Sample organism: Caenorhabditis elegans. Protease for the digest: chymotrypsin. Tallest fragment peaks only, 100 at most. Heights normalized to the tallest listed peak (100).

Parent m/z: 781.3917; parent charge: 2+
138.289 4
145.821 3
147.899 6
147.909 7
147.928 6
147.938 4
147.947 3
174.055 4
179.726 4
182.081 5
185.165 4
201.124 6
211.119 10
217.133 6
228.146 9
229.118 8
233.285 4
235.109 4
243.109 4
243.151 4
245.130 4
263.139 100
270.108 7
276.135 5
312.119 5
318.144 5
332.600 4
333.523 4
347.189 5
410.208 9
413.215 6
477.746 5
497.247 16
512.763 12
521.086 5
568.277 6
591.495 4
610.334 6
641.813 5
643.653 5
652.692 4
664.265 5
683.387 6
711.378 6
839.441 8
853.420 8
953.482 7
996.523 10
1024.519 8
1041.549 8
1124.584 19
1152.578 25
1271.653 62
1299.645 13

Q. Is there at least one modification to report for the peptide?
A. Nope.

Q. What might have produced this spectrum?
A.
* ARPGDLTQNAQFPF, probability 99%

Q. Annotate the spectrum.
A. 263.14 is y2, 410.21 is y3, 228.15 is b2, 497.25 is b5, 610.33 is b6, 711.38 is b7, 839.44 is b8, 953.48 is b9, 1024.52 is b10, 512.76 is b10 2+, 1152.58 is b11, 1299.65 is b12, 245.13 is y2-H2O, 211.12 is b2-NH3, 347.19 is b7-H2O 2+, 568.28 is b11-NH3 2+, 641.81 is b12-NH3 2+, 683.39 is a7, 996.52 is a10, 1124.58 is a11, 1271.65 is a12, 201.12 is int DL-CO, 229.12 is int DL, 243.11 is int QN, 270.11 is int PGD, 276.14 is int QF

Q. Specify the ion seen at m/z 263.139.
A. The signal at m/z 263.139 is annotated y2: the last 2 residues (PF), charge 1+.

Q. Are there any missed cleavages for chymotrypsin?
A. 1 altogether: after L6.

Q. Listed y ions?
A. y2 and y3.